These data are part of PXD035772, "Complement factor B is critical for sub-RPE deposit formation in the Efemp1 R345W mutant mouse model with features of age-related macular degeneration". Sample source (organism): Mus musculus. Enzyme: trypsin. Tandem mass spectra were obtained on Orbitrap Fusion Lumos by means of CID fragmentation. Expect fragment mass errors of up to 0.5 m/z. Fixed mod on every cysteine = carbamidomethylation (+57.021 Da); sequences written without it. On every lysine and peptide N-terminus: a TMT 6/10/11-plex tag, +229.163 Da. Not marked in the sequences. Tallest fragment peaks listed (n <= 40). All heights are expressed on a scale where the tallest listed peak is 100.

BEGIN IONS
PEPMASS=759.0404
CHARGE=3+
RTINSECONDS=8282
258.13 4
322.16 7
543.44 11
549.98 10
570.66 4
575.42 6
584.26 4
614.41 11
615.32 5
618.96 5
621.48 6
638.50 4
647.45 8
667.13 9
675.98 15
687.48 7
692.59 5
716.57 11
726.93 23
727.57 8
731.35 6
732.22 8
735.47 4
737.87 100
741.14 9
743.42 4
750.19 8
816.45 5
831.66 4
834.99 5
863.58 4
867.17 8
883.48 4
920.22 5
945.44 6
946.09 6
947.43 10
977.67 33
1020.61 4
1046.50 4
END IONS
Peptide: VVDAPGGGSM(+15.99)LVMEHLDM(+15.99)R
ID confidence: confident, 98%
Modified residues: oxidation on M10 and oxidation on M18
Calculated monoisotopic mass: 2274.1010 Da
Mass error: -0.7 ppm
Bonds covered: 9 of 18
Protein: Ketosamine-3-kinase (Fn3krp, Q8K274)
Species: Mus musculus
Peak identities: {"y2": 322.16, "y5": 687.48, "y6": 816.45, "y7": 947.43, "y8": 1046.50, "y15++": 831.66, "y16++": 867.17, "b3": 543.44, "b4": 614.41, "b15++": 863.58, "b16++": 920.22, "b17++": 977.67, "b10-H2O++": 549.98}